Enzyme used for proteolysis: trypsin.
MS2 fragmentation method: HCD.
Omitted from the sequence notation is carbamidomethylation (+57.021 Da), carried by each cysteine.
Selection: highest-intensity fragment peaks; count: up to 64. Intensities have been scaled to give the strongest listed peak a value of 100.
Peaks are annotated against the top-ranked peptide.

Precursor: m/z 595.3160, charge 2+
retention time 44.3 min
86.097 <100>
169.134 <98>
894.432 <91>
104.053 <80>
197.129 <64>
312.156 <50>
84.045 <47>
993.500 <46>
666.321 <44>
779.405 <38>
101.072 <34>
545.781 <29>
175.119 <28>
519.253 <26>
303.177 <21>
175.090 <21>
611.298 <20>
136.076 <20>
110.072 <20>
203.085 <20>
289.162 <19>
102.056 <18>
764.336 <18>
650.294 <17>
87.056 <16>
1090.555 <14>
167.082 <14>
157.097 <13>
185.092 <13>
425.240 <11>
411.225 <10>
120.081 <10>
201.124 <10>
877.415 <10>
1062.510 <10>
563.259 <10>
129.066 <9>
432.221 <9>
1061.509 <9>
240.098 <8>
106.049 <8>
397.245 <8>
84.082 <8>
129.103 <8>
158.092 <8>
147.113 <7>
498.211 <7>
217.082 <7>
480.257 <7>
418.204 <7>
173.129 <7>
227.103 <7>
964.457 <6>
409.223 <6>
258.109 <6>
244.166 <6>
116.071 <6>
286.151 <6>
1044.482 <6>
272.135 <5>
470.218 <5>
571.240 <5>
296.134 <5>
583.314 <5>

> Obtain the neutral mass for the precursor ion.
Multiplying (m/z − 1.00728) by 2 gives a neutral mass of 1188.617 Da.

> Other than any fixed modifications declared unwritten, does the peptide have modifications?
Modifications to report: none.

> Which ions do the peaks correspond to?
175.119 = y1, 289.162 = y2, 418.204 = y3, 519.253 = y4, 666.321 = y5, 779.405 = y6, 894.432 = y7, 993.500 = y8, 1090.555 = y9, 545.781 = y9^2, 197.129 = b2, 411.225 = b4, 158.092 = y1-NH3, 272.135 = y2-NH3, 169.134 = a2, 312.156 = internal PVD, 425.240 = internal PVDL, 84.045 = imm E-H2O, 86.097 = imm L/I, 87.056 = imm N, 102.056 = imm E, 120.081 = imm F

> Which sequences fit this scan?
VPVDLFTENR (0.99)
Probable second peptide in the scan: MAASHLPESEQMPSLNSMEQR [z=4] - 203.085 = b2, 303.177 = y2, 432.221 = y3, 498.211 = b5, 563.259 = y4, 611.298 = b6, 650.294 = y5, 764.336 = y6, 877.415 = y7, 964.457 = y8, 1061.509 = y9